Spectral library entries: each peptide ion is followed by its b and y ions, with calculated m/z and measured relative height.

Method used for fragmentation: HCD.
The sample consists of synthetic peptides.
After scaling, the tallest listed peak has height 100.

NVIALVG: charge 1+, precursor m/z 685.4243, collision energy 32
175.11 5 y2+
214.12 63 b2+
327.20 64 b3+
398.24 100 b4+
511.32 25 b5+
610.39 5 b6+

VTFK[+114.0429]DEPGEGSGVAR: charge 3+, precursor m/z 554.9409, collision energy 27
175.12 5 y1+
201.12 36 b2+
245.14 3 y5++
246.16 11 y2+
273.65 2 y6++
345.22 5 y3+
402.25 28 y4+
415.21 74 y9++
417.70 1 b6++
466.23 2 b7++
489.28 22 y5+
494.74 2 b8++
546.30 100 y6+
559.26 3 b9++
590.33 4 b4+
658.32 28 y12++
675.34 23 y7+
705.36 4 b5+
731.85 66 y13++
732.36 76 y8+
782.37 20 y14++
829.42 55 y9+
834.40 17 b6+
958.46 9 y10+
988.47 4 b8+
1073.49 20 y11+
1117.52 1 b9+

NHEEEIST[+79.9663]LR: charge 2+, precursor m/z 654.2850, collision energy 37
175.12 32 y1+
252.11 100 b2+
288.20 38 y2+
381.15 26 b3+
510.19 8 b4+
639.24 14 b5+
752.32 6 b6+
927.42 2 y7+
1056.46 3 y8+

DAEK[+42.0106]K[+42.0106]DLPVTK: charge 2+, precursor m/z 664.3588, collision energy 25
147.11 15 y1+
187.07 14 b2+
248.16 31 y2+
316.11 10 b3+
347.23 4 y3+
421.75 1 y7++
444.28 100 y4+
486.22 23 b4+
506.81 42 y8++
557.37 18 y5+
571.33 26 y9++
606.85 6 y10++
656.33 16 b5+
672.39 45 y6+
771.35 13 b6+
842.50 45 y7+
884.44 23 b7+
981.49 1 b8+
1012.60 15 y8+
1080.56 4 b9+
1141.65 5 y9+
1181.60 3 b10+

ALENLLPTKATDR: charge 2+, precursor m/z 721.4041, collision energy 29
175.12 10 y1+
185.13 9 b2+
314.17 4 b3+
391.19 2 y3+
394.72 2 y7++
428.21 10 b4+
451.26 3 y8++
462.23 6 y4+
541.30 21 b5+
564.82 9 y10++
629.34 21 y11++
654.38 7 b6+
685.89 3 y12++
691.37 5 y6+
788.43 100 y7+
901.51 33 y8+
1014.59 6 y9+
1128.64 7 y10+
1257.68 5 y11+
1267.69 3 b12+

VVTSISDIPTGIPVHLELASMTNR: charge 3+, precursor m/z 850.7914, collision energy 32
175.12 4 y1+
199.14 44 b2+
289.16 2 y2+
300.19 13 b3+
387.22 8 b4+
390.21 3 y3+
500.31 5 b5+
521.25 3 y4+
586.30 27 y10++
608.28 10 y5+
635.83 2 y11++
679.32 14 y6+
684.36 65 y12++
702.37 9 b7+
740.90 4 y13++
769.41 7 y14++
792.40 16 y7+
815.46 5 b16++
819.94 6 y15++
868.46 89 y16++
921.45 23 y8+
925.00 14 y17++
982.52 4 y18++
1026.03 14 y19++
1034.53 22 y9+
1082.58 4 y20++
1126.09 3 y21++
1171.59 17 y10+
1176.61 5 y22++
1270.66 5 y11+
1367.71 100 y12+
1480.79 2 y13+
1537.82 3 y14+
1638.86 3 y15+
1735.92 16 y16+

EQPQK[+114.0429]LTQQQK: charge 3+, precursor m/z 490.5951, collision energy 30
147.11 5 y1+
258.11 11 b2+
275.17 4 y2+
316.67 1 y5++
403.23 4 y3+
494.28 5 y7++
531.29 8 y4+
558.31 2 y8++
606.84 100 y9++
632.34 32 y5+
745.42 13 y6+
939.49 1 b7+
987.56 7 y7+
1067.55 1 b8+